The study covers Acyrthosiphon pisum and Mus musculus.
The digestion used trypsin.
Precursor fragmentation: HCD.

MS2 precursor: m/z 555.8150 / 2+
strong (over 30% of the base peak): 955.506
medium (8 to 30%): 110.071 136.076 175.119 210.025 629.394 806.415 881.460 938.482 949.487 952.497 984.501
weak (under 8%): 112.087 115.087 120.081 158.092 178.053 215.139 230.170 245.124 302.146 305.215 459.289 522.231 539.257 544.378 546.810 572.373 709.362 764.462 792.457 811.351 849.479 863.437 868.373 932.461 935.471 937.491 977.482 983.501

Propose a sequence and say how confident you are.
#1 [TMTpro]-PGLGYGSR (secure)

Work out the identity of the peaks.
ion	m/z
immonium R-NH3	112.087
immonium Y	136.076
y1-NH3	158.092
y1	175.119
y2-NH3	245.124
y3-NH3	302.146
cleaved tag	305.215
b2	459.289
y5-NH3	522.231
y5	539.257
a3	544.378
parent-H2O^2	546.810
b3	572.373
b4	629.394
y7	709.362
a5	764.462
b5	792.457
b6	849.479

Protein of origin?
Glutathione S-transferase 3, mitochondrial (Mgst3, Q9CPU4, Mus musculus), residues 142 to 149.

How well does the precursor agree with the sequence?
The error is 0.0 ppm, given a calculated m/z of 555.8150.